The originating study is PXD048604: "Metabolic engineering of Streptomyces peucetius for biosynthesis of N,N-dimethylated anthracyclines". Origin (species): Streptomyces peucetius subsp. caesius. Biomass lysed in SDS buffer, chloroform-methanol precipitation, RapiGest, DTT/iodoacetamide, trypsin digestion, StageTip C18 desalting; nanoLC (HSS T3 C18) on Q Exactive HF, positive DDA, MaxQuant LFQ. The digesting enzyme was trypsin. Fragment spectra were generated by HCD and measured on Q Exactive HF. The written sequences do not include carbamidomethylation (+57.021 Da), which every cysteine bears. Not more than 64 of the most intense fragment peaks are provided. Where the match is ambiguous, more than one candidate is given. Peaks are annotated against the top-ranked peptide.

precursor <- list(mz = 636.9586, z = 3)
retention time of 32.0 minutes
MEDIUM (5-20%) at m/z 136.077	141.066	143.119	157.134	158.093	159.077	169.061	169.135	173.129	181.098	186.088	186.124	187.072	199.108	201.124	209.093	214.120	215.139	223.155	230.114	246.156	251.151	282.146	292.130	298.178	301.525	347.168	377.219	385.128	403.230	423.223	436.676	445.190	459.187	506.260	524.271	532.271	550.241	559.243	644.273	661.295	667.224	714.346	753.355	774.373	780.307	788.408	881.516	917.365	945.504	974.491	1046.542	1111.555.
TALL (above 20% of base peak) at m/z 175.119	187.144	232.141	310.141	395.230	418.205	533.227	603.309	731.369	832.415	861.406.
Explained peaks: 158.093 [y1-17]; 159.077 [a2]; 169.061 [b2-18]; 175.119 [y1]; 187.072 [b2]; 232.141 [y2]; 347.168 [y3]; 385.128 [SCH internal]; 418.205 [y4]; 459.187 [b8-18^2]; 533.227 [y5]; 559.243 [b10-18^2]; 644.273 [y6-17]; 661.295 [y6]; 667.224 [b6-18]; 774.373 [y7]; 780.307 [b7-18]; 861.406 [y8]; 917.365 [b8-18]; 974.491 [y9]; 1111.555 [y10]
Best match: EGNSCHIHLSLQDADGR
ID confidence: high
PTMs: only the fixed ones | Molecular formula: C76H121N27O29S | Mass error: -0.2 ppm | Explained intensity: 36% | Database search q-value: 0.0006 | Protein: Glutamine synthetase family protein (OGH68_06730, A0ABY6I2R4) | Location: 259-275 | Precursor neutral mass: 1907.854 Da